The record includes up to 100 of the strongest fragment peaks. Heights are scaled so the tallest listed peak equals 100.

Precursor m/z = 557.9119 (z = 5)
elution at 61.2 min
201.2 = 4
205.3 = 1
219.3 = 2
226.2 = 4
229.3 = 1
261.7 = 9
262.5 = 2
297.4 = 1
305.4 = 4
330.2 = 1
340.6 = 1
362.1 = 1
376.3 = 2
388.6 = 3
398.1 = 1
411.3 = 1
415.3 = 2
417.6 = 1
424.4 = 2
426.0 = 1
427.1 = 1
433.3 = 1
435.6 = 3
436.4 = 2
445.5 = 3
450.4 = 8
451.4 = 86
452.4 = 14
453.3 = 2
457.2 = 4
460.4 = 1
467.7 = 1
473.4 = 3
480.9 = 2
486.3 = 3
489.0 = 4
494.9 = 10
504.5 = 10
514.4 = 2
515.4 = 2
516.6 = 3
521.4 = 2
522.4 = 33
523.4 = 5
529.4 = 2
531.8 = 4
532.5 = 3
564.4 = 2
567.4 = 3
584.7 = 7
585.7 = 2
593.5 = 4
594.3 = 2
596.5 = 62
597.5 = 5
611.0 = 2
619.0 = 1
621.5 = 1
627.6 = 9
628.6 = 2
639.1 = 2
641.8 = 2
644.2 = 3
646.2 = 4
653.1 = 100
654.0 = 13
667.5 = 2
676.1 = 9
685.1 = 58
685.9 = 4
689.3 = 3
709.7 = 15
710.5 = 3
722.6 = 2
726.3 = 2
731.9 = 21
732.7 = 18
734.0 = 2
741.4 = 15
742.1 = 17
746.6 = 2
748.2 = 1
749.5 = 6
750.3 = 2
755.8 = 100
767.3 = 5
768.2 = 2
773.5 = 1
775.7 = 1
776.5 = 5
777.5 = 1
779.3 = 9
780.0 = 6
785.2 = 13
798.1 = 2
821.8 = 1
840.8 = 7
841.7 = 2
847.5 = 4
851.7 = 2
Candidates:
1) (+304.21)-YLRIPDEIIDM(+15.99)VREEAAK(+304.21) (confidence 0.99)
Formula: C109[13C]14H205N31[15N]2O37S
Theoretical neutral mass: 2784.5305 Da
Matched intensity: 71%
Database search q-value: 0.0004
Protein: U6 snRNA-associated Sm-like protein LSm4 (Lsm4, A0A8I6APJ0)
Observed mass: 2784.523 Da
Residues the ladder does not order: Y1-E7, M11-E15
Fragment annotation: {"y2 2+": 261.7, "y1": 451.4, "y1 M+1": 452.4, "y10 3+": 494.9, "y6 2+ or y2-H2O": 504.5, "y2": 522.4, "y2 M+1": 523.4, "y3": 593.5, "y3 M+1": 594.3, "b7 2+": 596.5, "y8 2+": 627.6, "b8 2+": 653.1, "y9-H2O 2+": 676.1, "y9 2+": 685.1, "b9 2+": 709.7, "b15 3+": 731.9, "y10-H2O 2+": 732.7, "y10 2+": 741.4, "b16 3+": 755.8, "b17 3+": 779.3}

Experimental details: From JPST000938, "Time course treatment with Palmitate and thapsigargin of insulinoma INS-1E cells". This one is from Rattus rattus. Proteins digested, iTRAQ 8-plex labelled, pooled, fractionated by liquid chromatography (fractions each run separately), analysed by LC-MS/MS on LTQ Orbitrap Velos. Sample conditions: material: INS-1E insulinoma cells; strain: INS-1E. Digestion was done with trypsin. Acquired on LTQ Orbitrap Velos with CID. Low-resolution MS/MS; allow 0.5 m/z on fragment masses.